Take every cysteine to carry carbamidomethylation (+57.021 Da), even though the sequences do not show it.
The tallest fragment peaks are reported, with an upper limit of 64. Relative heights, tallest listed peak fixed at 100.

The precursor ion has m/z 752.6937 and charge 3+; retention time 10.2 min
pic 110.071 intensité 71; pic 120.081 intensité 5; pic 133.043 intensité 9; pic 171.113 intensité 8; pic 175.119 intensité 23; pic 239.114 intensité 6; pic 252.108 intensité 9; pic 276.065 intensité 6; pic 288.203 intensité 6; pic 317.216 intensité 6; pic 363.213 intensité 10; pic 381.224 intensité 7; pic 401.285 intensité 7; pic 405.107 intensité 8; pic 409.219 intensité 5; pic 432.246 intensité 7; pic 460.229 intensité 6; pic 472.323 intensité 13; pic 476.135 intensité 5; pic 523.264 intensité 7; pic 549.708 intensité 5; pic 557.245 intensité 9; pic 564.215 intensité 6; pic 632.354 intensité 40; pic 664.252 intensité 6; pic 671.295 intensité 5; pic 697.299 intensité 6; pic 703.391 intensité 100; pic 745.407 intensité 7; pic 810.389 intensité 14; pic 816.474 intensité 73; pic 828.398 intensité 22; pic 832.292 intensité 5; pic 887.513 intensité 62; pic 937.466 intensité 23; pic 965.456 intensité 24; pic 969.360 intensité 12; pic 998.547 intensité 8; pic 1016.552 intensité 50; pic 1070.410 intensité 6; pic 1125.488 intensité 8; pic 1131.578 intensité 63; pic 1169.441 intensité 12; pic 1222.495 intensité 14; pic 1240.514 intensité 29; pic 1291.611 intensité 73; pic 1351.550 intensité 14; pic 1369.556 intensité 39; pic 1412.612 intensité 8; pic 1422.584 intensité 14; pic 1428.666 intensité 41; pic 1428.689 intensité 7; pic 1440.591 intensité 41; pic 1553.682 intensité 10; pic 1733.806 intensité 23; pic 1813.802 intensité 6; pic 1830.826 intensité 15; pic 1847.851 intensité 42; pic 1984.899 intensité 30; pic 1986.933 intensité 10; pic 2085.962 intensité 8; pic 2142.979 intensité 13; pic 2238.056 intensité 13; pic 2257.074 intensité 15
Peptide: IGTHNGTFHCDEALACALLR, 0.99
Chemical formula: C95H150N30O30S2; Calculated mass: 2255.0576 Da; Mass error: +0.8 ppm; Matched intensity: 86%; Bonds covered: 17 of 19; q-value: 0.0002; Observed mass: 2255.059 Da; Residues the ladder does not order: G6-F8
Labelled peaks: {"imm. H": 110.07, "imm. F": 120.08, "imm. C(cam)": 133.04, "b2": 171.11, "y1": 175.12, "int(TH)": 239.11, "int(HN)": 252.11, "int(CD)": 276.07, "y2": 288.20, "a4": 381.22, "y3": 401.29, "int(CDE)": 405.11, "b4": 409.22, "y4": 472.32, "b5": 523.26, "y5": 632.35, "y6": 703.39, "b8-H2O": 810.39, "y7": 816.47, "b8": 828.40, "y8": 887.51, "a9": 937.47, "b9": 965.46, "y9-H2O": 998.55, "y9": 1016.55, "b10": 1125.49, "y10": 1131.58, "b11-H2O": 1222.50, "b11": 1240.51, "y11": 1291.61, "b12-H2O": 1351.55, "b12": 1369.56, "b13-H2O": 1422.58, "y12": 1428.67, "b13": 1440.59, "b14": 1553.68, "y15": 1733.81, "y16-NH3": 1830.83, "y16": 1847.85, "y17": 1984.90, "y18": 2085.96, "y19": 2142.98}

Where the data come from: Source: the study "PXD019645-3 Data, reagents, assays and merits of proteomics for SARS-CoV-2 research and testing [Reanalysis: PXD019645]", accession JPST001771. Conditions of this sample: material: cells. Protein digestion was performed with trypsin. Acquisition was done on Orbitrap Fusion Lumos.